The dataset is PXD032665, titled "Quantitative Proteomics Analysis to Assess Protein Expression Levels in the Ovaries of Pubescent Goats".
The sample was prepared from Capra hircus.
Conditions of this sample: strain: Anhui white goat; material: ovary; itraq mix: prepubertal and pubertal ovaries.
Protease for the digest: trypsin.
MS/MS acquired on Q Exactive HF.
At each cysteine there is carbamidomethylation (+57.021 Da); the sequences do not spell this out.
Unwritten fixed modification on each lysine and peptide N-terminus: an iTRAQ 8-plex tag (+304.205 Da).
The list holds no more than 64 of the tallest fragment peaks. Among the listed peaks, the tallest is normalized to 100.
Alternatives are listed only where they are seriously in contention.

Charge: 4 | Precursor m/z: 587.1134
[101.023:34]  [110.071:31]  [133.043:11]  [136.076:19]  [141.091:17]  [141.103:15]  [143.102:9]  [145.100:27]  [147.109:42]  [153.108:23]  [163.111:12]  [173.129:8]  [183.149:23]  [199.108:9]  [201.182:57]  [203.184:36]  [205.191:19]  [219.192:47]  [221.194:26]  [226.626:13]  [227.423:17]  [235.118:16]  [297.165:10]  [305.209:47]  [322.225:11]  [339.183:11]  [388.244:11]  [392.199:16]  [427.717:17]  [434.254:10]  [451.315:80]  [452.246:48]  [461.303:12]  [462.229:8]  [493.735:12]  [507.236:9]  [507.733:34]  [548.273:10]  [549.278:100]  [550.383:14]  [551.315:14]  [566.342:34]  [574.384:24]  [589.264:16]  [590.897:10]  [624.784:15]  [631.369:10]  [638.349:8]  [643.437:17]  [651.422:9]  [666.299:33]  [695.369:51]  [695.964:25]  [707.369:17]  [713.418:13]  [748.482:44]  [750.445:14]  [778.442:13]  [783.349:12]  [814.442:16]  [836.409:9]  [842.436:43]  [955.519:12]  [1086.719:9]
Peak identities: 451.315 y_1 +K, 550.383 y_2 +V, 651.422 y_3 +T, 748.482 y_4 +P, 590.897 y_5(2+) +K, 695.964 y_7(2+) +PL, 452.246 b_1 +M[Oxidation], 551.315 b_2 +V, 638.349 b_3 +S, 695.369 b_4 +G, 842.436 b_5 +F, 955.519 b_6 +I, 631.369 b_4-CH4SO, 778.442 b_5-CH4SO, 814.442 a_5, 643.437 PLK internal
Best candidate: M[Oxidation]VSGFIPLKPTVK - very strong
Chemical formula: C88[13C]21H185N24[15N]3O26S; Calculated monoisotopic mass: 2344.4320 Da; Explained intensity: 29%; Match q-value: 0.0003; Residues whose order the peaks leave open: P7-L8